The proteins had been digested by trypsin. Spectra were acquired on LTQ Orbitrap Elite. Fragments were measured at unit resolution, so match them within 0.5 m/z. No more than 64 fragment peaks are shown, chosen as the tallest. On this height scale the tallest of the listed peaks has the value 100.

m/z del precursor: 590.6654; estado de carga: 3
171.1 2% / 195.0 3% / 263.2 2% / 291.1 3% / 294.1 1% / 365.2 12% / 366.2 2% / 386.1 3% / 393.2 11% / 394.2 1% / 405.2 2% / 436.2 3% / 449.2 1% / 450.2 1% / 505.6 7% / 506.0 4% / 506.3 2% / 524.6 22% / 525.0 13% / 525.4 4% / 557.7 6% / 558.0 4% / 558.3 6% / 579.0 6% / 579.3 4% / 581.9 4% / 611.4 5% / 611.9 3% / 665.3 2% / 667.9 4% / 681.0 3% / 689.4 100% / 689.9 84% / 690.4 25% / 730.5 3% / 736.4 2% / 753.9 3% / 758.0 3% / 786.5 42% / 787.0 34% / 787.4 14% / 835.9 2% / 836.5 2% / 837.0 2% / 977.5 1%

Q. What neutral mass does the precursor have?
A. Using (m/z − 1.00728) × 3, the mass is 1768.974 Da.

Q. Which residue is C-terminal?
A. Lysine, symbol K.

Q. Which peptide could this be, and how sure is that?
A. VVGHPFRIQAFLGGSGK
Estimated confidence: 0.99

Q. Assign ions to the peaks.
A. 291.1: y3, 365.2: a4, 393.2: b4, 394.2: b4 isotope, 405.2: y5, 524.6: y15 3+, 665.3: y7, 689.4: y13 2+, 736.4: y8, 758.0: y14 2+, 786.5: y15 2+, 977.5: y10